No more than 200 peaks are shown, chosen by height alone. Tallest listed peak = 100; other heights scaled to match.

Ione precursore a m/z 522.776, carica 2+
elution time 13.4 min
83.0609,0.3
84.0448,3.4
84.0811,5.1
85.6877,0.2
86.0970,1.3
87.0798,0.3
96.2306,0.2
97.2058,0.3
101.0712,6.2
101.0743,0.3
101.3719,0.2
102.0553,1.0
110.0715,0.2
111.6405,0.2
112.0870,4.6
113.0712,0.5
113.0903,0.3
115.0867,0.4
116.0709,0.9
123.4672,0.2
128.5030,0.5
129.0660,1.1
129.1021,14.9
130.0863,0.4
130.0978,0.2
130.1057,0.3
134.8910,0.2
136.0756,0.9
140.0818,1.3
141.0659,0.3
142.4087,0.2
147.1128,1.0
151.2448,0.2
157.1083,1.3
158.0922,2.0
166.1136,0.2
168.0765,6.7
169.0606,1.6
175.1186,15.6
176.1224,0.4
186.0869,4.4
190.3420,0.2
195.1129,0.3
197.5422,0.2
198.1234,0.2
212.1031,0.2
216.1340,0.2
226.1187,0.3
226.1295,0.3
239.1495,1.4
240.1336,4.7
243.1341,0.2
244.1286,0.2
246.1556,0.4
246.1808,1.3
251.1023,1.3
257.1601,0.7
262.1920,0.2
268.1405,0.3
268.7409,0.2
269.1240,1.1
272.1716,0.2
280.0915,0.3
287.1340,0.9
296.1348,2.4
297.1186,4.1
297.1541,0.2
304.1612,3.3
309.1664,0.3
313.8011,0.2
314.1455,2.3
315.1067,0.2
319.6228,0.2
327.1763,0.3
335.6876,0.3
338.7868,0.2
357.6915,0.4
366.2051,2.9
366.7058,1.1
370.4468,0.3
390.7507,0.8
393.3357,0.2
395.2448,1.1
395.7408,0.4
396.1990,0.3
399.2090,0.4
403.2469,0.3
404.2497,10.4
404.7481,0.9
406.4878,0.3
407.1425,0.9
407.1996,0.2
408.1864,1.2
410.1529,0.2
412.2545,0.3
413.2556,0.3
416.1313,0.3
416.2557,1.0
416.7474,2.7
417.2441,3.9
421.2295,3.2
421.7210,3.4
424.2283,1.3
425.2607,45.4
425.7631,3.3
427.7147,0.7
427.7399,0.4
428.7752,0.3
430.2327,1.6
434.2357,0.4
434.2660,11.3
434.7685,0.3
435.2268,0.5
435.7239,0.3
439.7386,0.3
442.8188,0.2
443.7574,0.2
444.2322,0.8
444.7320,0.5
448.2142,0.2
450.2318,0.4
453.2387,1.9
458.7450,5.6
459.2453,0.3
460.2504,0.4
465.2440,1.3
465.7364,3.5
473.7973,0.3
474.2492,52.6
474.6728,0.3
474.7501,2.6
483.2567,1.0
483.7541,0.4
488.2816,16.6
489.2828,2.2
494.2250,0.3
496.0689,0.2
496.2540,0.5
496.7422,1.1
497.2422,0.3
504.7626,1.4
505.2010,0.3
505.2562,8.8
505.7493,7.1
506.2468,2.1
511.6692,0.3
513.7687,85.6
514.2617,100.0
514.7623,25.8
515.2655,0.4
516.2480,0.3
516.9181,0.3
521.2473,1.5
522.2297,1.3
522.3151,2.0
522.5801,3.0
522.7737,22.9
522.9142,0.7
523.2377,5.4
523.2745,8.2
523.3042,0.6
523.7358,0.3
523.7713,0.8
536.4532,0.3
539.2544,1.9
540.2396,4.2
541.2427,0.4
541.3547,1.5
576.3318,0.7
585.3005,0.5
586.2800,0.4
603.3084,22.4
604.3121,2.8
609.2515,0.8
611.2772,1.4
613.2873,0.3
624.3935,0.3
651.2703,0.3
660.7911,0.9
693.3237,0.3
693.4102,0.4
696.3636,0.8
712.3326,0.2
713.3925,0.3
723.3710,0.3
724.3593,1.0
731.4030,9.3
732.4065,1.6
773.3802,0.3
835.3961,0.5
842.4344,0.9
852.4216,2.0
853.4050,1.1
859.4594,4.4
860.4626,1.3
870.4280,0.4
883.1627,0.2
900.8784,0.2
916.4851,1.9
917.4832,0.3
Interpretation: QGQKDALER
Estimated confidence: 99%
Mods: none
Monoisotopic mass: 1043.5360 Da
Share of listed intensity explained: 63%
Bond coverage: 8 of 8
Protein: G patch domain-containing protein 1 (GPATCH1, Q9BRR8)
Position in protein: 525-533
Measured neutral mass: 1043.537 Da
Ions assigned:
y1 175.1186
y2 304.1612
y3 417.2441
y4 488.2816
y5 603.3084
y6 731.4030
y6²⁺ 366.2051
y7 859.4594
y7²⁺ 430.2327
y8 916.4851
y8²⁺ 458.7450
b2 186.0869
b3 314.1455
b8 870.4280
y1-H2O 157.1083
y2-NH3 287.1340
y5-H2O 585.3005
y5-NH3 586.2800
y6-H2O 713.3925
y6-NH3²⁺ 357.6915
y7-NH3 842.4344
y7-H2O²⁺ 421.2295
y7-NH3²⁺ 421.7210
y8-NH3²⁺ 450.2318
b2-H2O 168.0765
b2-NH3 169.0606
b3-H2O 296.1348
b3-NH3 297.1186
b4-H2O 424.2283
b5-H2O 539.2544
b5-NH3 540.2396
b6-NH3 611.2772
b7-H2O 723.3710
b7-NH3 724.3593
b8-H2O 852.4216
b8-NH3 853.4050
a1 101.0712
a2 158.0922
precursor-H2O²⁺ 513.7687
precursor-NH3²⁺ 514.2617
precursor²⁺ 522.7737
internal-KD-CO 216.1340
internal-LE 243.1341
internal-KD 244.1286
internal-QK 257.1601
imm(E-H2O) 84.0448
imm(K-NH3) 84.0811
imm(L/I) 86.0970
imm(E) 102.0553
imm(R-NH3) 112.0870
imm(R-NH3)+i 113.0903
y1+i 176.1224
y6²⁺+i 366.7058
y8²⁺+i 459.2453
y4+i 489.2828
precursor-NH3²⁺+i 514.7623
precursor-NH3²⁺+2i 515.2655
precursor²⁺+i 523.2745
precursor²⁺+2i 523.7713
b5-NH3+i 541.2427
y5+i 604.3121
y6+i 732.4065
y7+i 860.4626
y8+i 917.4832

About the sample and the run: Material from Homo sapiens was analysed. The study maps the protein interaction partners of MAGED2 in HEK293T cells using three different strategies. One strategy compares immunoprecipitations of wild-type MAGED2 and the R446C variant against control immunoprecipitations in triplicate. Sample details: strain: HEK293T; material: cells. The digesting enzyme was trypsin. Dissociation method: HCD.